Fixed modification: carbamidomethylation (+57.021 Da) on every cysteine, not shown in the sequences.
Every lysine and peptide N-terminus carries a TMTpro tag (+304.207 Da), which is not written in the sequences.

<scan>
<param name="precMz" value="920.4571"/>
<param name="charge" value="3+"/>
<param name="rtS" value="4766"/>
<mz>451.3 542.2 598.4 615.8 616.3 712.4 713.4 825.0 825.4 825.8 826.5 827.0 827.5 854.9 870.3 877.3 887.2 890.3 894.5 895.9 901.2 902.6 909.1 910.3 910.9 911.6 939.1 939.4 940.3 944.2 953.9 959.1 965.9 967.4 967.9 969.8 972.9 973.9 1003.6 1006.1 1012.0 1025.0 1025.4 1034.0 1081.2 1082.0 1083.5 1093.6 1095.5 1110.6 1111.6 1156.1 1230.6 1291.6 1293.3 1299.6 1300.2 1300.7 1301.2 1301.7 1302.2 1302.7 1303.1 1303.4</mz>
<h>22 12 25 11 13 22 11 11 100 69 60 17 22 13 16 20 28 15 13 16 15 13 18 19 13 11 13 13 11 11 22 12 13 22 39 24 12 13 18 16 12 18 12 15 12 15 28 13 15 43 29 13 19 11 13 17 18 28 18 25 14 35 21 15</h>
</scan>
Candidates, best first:
1. RCESFVFSGCDGNLNNFK, 90%
Calculated monoisotopic mass: 2758.3453 Da | Precursor error: +1.5 ppm | Share of listed intensity explained: 37% | Bonds covered: 8 of 17 | Order not shown by the fragments: R1-V6, S8-D11, G12-N13
Peak labels: 451.3 = y1; 542.2 = b6 2+; 598.4 = y2; 615.8 = b7 2+; 712.4 = y3; 713.4 = y3 13C; 825.4 = b11 2+; 826.5 = y4; 910.9 = b13 2+; 939.4 = y5; 967.9 = b14 2+; 1083.5 = b6; 1093.6 = y7-NH3; 1110.6 = y7; 1111.6 = y7 13C; 1230.6 = b7; 1299.6 = b8-H2O

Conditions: Taxonomy: Macaca mulatta. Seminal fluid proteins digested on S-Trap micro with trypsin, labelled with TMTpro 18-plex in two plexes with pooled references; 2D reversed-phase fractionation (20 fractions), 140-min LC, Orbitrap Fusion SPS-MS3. Sample conditions: run type: fraction series; material: seminal fluid; mixed conditions: pre-THC, moderate THC, heavy THC and post-discontinuation samples plus pooled reference. Digestion enzyme: trypsin. Run on Orbitrap Fusion. Fragment m/z values are accurate only to about 0.5.